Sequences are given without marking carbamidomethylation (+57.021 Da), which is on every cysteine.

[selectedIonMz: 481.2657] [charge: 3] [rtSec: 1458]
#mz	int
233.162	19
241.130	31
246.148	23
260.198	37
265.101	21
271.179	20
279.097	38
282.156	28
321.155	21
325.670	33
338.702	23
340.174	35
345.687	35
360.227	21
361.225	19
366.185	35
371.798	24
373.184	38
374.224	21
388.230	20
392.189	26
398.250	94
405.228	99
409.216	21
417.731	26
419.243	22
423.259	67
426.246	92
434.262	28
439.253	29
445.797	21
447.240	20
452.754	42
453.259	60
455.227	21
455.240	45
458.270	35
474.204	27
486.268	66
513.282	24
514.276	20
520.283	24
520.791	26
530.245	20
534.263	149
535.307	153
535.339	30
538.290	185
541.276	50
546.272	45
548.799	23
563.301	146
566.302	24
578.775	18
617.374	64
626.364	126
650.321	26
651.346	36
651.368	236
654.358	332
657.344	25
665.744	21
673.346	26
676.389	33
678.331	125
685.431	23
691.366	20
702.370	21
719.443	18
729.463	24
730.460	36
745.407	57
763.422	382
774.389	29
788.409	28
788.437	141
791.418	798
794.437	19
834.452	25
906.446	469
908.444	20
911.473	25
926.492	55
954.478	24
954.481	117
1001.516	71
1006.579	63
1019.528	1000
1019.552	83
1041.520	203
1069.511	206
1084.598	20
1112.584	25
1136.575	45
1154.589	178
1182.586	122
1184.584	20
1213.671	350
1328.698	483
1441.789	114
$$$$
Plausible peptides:
  LDTRPAHLDYLK, secure
Mods: none
Calculated mass: 1440.7725 Da
Error: +1.9 ppm
Explained intensity: 57%
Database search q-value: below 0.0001
Taxon: Brucella abortus
Precursor neutral mass: 1440.775 Da
Peak assignments:
m/z 260.20: y2
m/z 423.26: y3
m/z 538.29: y4
m/z 651.37: y5
m/z 788.44: y6
m/z 1213.67: y10
m/z 405.23: y10^3
m/z 1328.70: y11
m/z 486.27: b4
m/z 654.36: b6
m/z 791.42: b7
m/z 452.75: b8^2
m/z 1019.53: b9
m/z 1182.59: b10
m/z 520.28: y4-18
m/z 774.39: b7-17
m/z 1001.52: b9-18
m/z 458.27: a4
m/z 626.36: a6
m/z 763.42: a7
m/z 1441.79: precursor
m/z 279.10: internal DY
m/z 373.18: internal DTR
m/z 419.24: internal PAHL
m/z 426.25: internal TRPA

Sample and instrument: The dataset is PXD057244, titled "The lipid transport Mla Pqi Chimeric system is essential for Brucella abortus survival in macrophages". The sample material stems from Brucella abortus. Peptides were generated by digestion with trypsin. Run on timsTOF Pro.